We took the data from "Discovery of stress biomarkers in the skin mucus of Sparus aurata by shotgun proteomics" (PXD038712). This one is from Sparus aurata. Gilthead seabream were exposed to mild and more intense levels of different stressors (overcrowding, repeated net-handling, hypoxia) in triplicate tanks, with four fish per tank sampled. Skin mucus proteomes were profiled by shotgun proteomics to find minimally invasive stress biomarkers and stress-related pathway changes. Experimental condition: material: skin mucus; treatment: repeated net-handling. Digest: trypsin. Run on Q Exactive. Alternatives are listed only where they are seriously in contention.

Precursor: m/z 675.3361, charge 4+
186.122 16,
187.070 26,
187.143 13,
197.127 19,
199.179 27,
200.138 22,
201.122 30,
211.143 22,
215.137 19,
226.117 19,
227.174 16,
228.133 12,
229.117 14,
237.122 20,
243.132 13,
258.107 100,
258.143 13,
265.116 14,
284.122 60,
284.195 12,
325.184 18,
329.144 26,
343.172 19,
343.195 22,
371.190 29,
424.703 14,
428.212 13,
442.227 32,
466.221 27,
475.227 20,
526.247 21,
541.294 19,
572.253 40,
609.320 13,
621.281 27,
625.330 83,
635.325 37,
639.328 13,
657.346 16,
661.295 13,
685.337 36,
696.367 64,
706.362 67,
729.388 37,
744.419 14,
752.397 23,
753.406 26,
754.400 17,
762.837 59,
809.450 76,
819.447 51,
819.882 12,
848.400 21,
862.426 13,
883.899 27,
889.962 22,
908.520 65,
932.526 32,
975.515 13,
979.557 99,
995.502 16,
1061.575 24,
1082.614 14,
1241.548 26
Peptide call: YRDHLYTYEPADIEILASNMRK
ID confidence: confident, 99%
Modifications: none | Formula: C120H184N32O37S | Share of listed intensity explained: 38% | Bonds covered: 11 of 21 | Taxon: Sparus aurata | Order taken from the database: Y1-H4, Y8-E9, P10-D12, S18-K22
Explained peaks: 229.117 b5+++, 284.122 int(PAD), 343.172 b5++, 424.703 b6++, 466.221 b7-H2O++, 475.227 b7++, 526.247 int(PADIE), 572.253 b4+, 621.281 b9++, 635.325 y5+, 639.328 int(PADIEI), 657.346 a5+, 661.295 b10-NH3++, 685.337 b5+, 706.362 y6+, 729.388 y13++, 762.837 b12++, 819.447 y7+, 848.400 b6+, 883.899 b14++, 932.526 y8+, 1061.575 y9+, 1241.548 b9+